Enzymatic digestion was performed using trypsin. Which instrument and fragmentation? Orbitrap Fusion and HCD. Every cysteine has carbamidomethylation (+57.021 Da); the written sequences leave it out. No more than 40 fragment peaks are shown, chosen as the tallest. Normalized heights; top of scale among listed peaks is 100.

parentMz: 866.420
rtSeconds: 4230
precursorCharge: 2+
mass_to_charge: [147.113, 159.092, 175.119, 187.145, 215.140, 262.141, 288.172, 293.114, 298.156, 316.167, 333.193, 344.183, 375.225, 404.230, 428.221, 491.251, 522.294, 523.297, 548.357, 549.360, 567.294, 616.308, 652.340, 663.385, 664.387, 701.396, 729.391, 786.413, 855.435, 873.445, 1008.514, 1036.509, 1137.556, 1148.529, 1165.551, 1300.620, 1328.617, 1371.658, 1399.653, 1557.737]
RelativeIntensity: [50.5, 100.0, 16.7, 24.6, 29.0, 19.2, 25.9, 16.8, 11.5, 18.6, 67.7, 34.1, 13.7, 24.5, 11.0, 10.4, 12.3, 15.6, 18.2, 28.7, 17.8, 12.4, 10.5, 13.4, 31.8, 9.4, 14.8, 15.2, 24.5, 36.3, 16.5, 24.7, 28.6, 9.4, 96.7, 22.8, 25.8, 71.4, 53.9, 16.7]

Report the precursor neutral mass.
The expression (m/z − 1.00728) × 2 evaluates to 1730.825 Da.

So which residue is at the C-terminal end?
Lysine, i.e. K.

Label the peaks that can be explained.
y1 +K (147.113) | y2 +W (333.193) | y3 +A (404.230) | y4 +Y (567.294) | b6 (616.308) | b7 +L (729.391) | b8 +G (786.413) | b9 +S (873.445) | b10 +Y (1036.509) | b11 +E (1165.551) | b12 +Y (1328.617) | b13 +A (1399.653) | y2-NH3 (316.167) | y14-H2O (1557.737) | b9-H2O (855.435) | b9-H2O++ (428.221) | b11-NH3 (1148.529) | a7 (701.396) | a10 (1008.514) | a11 (1137.556) | a12 (1300.620) | a13 (1371.658) | internal-TL-CO (187.145) | internal-TL (215.140) | internal-YE (293.114) | immonium W (159.092)

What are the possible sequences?
RAETGTLGSYEYAWK
Match probability: 99%